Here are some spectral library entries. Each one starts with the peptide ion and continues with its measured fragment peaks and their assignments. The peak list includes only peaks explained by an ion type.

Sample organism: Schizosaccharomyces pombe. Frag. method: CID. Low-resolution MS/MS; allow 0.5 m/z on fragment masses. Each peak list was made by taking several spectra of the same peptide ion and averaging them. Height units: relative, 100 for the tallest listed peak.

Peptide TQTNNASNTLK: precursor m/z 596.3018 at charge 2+
• [230.20,7] (b2)
• [361.40,2] (y3)
• [475.40,2] (y4)
• [562.30,6] (y5)
• [563.40,2] (y5 isotope)
• [587.40,100] (precursor-H2O++)
• [633.30,8] (y6)
• [747.30,4] (y7)
• [748.40,1] (y7 isotope)
• [861.40,12] (y8)
• [962.50,41] (y9)
• [963.60,12] (y9 isotope)
Confidence: near certain, 99%

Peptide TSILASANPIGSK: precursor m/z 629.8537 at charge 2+
• [284.10,11] (b3-H2O)
• [291.20,9] (y3)
• [397.30,4] (b4-H2O)
• [415.40,11] (b4)
• [468.20,19] (b5-H2O)
• [486.30,12] (b5)
• [501.40,20] (y5)
• [502.40,4] (y5 isotope)
• [535.80,18] (y11++)
• [555.30,18] (b6-H2O)
• [573.30,10] (b6)
• [574.40,3] (b6 isotope)
• [615.30,64] (y6)
• [616.30,9] (y6 isotope)
• [620.60,100] (precursor-H2O++)
• [644.30,7] (b7)
• [686.40,43] (y7)
• [687.40,4] (y7 isotope)
• [740.50,9] (b8-H2O)
• [741.30,9] (b8-NH3)
• [758.30,11] (b8)
• [773.30,84] (y8)
• [774.40,12] (y8 isotope)
• [826.40,8] (y9-H2O)
• [844.40,65] (y9)
• [845.50,11] (y9 isotope)
• [939.50,4] (y10-H2O)
• [950.40,6] (b10-H2O)
• [957.40,30] (y10)
• [968.50,10] (b10)
• [1025.40,3] (b11)
• [1112.50,5] (b12)
Confidence: near certain, 99%

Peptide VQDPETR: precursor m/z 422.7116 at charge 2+
• [211.10,12] (b2-NH3)
• [228.20,22] (b2)
• [276.20,9] (y2)
• [343.10,19] (b3)
• [387.30,7] (y3-H2O)
• [405.30,33] (y3)
• [413.50,39] (precursor-H2O++)
• [502.30,39] (y4)
• [503.30,7] (y4 isotope)
• [569.30,4] (b5)
• [617.20,100] (y5)
• [618.30,18] (y5 isotope)
• [728.40,2] (y6-NH3)
Confidence: near certain, 99%